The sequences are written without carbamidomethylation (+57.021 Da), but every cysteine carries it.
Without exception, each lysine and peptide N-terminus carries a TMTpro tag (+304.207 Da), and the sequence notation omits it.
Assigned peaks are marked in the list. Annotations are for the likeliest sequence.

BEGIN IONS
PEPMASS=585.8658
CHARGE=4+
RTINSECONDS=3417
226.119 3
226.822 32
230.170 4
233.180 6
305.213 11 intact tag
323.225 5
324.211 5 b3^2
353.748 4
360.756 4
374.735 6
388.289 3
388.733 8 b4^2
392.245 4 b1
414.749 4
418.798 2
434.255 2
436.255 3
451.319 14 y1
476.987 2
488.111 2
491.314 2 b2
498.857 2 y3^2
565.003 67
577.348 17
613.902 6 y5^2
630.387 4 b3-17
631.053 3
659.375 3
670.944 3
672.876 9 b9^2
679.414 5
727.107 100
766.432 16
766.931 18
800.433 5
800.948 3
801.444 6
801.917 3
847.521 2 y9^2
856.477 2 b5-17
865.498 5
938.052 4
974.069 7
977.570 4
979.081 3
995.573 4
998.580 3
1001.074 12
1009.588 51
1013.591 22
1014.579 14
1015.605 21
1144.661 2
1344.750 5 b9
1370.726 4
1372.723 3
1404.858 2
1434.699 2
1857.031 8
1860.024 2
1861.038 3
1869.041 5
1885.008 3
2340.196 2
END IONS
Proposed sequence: SVREPQLTELKK - 90%
Elemental formula: C86[13C]21H185N21[15N]6O29
Stretches of unproven order: P5-L7, T8-E9, L10-K11

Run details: The digesting enzyme was trypsin. Data were collected on Orbitrap Fusion Lumos.